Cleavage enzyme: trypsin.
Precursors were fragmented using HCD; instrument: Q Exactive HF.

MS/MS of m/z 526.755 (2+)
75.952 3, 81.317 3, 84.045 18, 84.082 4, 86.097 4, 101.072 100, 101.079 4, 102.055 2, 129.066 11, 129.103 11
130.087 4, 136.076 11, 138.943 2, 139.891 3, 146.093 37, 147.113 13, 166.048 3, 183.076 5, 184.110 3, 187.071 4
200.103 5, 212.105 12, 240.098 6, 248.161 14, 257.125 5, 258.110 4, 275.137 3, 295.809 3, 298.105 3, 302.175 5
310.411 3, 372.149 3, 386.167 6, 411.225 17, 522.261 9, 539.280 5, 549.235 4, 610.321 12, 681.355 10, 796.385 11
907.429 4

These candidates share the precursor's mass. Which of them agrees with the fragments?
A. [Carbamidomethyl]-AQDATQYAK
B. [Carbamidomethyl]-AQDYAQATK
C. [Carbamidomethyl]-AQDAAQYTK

Answer: C, [Carbamidomethyl]-AQDAAQYTK.

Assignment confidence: 85%
Assigned peaks: 84.045: immonium Q-NH3; 84.082: immonium K-NH3; 101.072: a1+; 129.066: b1+; 129.103: y1-H2O+; 130.087: y1-NH3+; 136.076: immonium Y; 147.113: y1+; 187.071: internal DA; 200.103: internal AQ; 240.098: b2-NH3+; 248.161: y2+; 257.125: b2+; 258.110: internal DAA; 372.149: b3+; 386.167: internal QDAA; 411.225: y3+; 522.261: y4-NH3+; 539.280: y4+; 610.321: y5+; 681.355: y6+; 796.385: y7+